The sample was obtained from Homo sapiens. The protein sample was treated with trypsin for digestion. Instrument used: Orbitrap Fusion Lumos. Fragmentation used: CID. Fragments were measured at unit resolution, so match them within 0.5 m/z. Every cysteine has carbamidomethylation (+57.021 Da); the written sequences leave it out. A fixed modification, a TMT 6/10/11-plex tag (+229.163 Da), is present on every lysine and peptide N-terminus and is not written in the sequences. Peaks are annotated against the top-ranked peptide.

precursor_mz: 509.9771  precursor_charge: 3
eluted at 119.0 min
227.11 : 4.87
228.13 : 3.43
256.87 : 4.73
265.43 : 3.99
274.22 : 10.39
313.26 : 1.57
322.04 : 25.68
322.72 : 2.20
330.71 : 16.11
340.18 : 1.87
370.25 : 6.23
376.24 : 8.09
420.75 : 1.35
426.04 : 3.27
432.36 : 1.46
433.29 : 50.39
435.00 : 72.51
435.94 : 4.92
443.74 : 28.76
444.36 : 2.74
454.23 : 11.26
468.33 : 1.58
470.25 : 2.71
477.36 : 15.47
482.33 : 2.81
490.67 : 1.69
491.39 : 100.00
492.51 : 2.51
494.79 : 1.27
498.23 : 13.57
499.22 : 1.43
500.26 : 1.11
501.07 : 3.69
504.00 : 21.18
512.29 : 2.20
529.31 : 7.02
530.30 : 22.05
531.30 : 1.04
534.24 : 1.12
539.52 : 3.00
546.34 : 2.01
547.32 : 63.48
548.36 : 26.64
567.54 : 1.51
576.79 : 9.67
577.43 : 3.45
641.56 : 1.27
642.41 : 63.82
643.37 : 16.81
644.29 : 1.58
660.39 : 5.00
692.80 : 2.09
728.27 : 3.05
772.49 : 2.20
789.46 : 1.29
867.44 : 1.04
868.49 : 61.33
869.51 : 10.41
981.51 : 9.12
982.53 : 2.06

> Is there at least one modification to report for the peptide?
No modifications to list.

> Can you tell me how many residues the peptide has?
Its length is 10 residues.

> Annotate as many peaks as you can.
{"376.24": "y1", "433.29": "y2", "547.32": "y3", "274.22": "y3^2", "660.39": "y4", "330.71": "y4^2", "789.46": "y5", "443.74": "y6^2", "642.41": "b4", "370.25": "b5^2", "868.49": "b6", "435.00": "b6^2", "981.51": "b7", "491.39": "b7^2", "576.79": "b9^2", "530.30": "y3-NH3", "482.33": "b7-H2O^2", "504.00": "parent-H2O^3", "531.30": "y3-NH3 iso1", "869.51": "b6 iso1"}

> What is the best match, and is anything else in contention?
LGELPEINGK [high]

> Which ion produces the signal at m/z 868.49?
The signal at m/z 868.49 corresponds to b6, namely the first 6 residues (LGELPE), charge 1+.

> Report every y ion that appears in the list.
y1, y2, y3, y4, y5 and y6.